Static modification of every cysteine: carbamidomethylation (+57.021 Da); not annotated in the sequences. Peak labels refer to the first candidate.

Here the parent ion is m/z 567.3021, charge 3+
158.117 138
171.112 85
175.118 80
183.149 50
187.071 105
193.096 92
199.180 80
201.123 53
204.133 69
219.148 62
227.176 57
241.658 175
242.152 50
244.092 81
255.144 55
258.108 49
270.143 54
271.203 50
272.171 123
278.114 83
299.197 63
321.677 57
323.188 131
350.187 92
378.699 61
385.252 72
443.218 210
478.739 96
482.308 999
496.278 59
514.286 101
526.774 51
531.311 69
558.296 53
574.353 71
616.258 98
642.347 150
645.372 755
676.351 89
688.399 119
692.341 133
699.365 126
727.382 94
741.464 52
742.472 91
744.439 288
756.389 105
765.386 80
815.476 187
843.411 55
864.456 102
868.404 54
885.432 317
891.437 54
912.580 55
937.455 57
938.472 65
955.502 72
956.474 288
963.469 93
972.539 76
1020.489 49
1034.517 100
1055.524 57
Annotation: y6 (645.372); b8 (885.432); y7 (744.439); b9 (956.474); y8 (815.476); y6++ (323.188); y2 (272.171); y1 (175.118); b10 (1055.524); y2-NH3 (255.144); b8-NH3 (868.404); y4-H2O++ (242.152)
Peptide candidates:
1) EEN[Deamidated]DAIVLAVGSTKPR (40%)
2) NKDDVEALAVQLTQR (15%)
3) something unlisted (45%)
Another sequence also explains some of the peaks.
Precursor neutral mass: 1698.884 Da

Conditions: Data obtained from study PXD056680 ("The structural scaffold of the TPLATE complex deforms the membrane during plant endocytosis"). Organism of origin: Arabidopsis thaliana. Protease used: trypsin.